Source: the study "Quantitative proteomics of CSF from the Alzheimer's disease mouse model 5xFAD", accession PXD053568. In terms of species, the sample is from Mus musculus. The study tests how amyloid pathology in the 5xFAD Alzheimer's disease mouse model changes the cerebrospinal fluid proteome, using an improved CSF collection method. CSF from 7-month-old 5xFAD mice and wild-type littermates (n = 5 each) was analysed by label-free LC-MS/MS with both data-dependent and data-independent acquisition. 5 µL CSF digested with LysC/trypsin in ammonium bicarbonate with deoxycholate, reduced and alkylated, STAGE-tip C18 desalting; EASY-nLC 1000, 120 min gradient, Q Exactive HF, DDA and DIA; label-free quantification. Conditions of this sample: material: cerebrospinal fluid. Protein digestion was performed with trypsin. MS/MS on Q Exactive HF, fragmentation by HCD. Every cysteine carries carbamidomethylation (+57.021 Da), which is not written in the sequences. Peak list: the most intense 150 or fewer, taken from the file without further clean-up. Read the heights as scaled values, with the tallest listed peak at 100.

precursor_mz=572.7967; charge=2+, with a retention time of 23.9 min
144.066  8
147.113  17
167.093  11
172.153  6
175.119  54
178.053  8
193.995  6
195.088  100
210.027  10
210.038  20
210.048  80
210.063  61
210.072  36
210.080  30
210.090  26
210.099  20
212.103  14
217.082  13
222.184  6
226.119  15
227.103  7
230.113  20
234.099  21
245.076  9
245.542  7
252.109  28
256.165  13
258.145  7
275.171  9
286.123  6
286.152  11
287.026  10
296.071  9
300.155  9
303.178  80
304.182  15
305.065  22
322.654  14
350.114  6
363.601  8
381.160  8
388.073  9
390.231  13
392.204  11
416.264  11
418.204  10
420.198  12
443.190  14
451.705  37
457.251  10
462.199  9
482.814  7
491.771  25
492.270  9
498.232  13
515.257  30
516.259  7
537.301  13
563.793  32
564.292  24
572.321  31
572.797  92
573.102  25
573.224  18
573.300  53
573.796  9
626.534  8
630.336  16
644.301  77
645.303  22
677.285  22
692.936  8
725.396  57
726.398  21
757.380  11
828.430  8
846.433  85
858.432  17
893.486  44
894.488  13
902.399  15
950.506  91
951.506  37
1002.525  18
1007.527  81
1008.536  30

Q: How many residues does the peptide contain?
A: 11 residues.

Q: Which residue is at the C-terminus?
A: Residue: arginine (R).

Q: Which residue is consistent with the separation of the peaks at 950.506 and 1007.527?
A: Observed 57.021, residue mass 57.021, matched to glycine (G).

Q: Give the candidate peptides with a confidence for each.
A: {"HGGPAPLPQDR": "confident"}

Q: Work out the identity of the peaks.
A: 167.09 a2, 175.12 y1, 195.09 b2, 212.10 int(GGP), 226.12 int(GPA), 234.10 b3-18, 252.11 b3, 392.20 a5, 418.20 y3, 420.20 b5, 498.23 y4-17, 515.26 y4, 516.26 y4 M+1, 563.79 parent-18(2+), 564.29 parent-18(2+) M+1, 572.80 parent(2+), 573.30 parent(2+) M+1, 573.80 parent(2+) M+2, 630.34 b7, 725.40 y6, 726.40 y6 M+1, 893.49 y8, 894.49 y8 M+1, 950.51 y9, 951.51 y9 M+1, 1007.53 y10, 1008.54 y10 M+1

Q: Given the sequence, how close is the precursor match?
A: The computed m/z is 572.7965; the error is therefore +0.3 ppm.

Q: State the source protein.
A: Sortilin-related receptor (Sorl1, O88307), residues 36 to 46.

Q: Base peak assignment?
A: The peak at m/z 195.088 comes from b2, that is, the first 2 residues (HG), charge 1+.